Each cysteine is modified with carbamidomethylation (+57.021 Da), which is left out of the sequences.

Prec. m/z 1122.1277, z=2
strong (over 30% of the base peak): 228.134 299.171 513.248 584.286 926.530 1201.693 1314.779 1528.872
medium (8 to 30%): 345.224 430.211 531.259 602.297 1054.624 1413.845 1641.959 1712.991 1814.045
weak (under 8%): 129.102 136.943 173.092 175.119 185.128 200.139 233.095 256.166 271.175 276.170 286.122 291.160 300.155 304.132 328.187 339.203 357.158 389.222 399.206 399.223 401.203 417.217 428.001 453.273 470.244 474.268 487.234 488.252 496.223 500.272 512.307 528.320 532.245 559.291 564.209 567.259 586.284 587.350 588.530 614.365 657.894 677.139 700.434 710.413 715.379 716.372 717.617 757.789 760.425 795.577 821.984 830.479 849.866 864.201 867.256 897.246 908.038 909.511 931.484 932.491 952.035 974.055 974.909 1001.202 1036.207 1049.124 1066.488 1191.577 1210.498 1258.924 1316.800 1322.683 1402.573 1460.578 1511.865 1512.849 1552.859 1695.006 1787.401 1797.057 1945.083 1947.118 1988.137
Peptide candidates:
  (carb)-ALAMTALDVIFKPELLEGIR (0.99)
PTMs: carbamylation on the N-terminus
Monoisotopic mass: 2242.2395 Da
Precursor error: +0.6 ppm
Share of listed intensity explained: 83%
Cleavages seen: 16 of 19
Organism: Homo sapiens
Stretches of unproven order: A1-L2, P13-E14, G18-I19
Assignments:
175.119  y1
345.224  y3
474.268  y4
587.350  y5
700.434  y6
926.530  y8
1054.624  y9
1201.693  y10
1314.779  y11
657.894  y11 2+
1413.845  y12
1528.872  y13
1641.959  y14
1712.991  y15
1814.045  y16
1945.083  y17
228.134  b2
299.171  b3
430.211  b4
531.259  b5
602.297  b6
715.379  b7
909.511  y8-NH3
513.248  b5-H2O
584.286  b6-H2O
200.139  a2
271.175  a3
173.092  internal TA
185.128  internal LA
233.095  internal MT
276.170  internal FK
286.122  internal AMT-H2O
300.155  internal ALD
304.132  internal AMT
328.187  internal LDV
399.223  internal ALDV
401.203  internal TALD
417.217  internal LAMT
453.273  internal PELL

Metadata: Derived from Homo sapiens. Peptides were generated by digestion with trypsin. Fragmentation: HCD.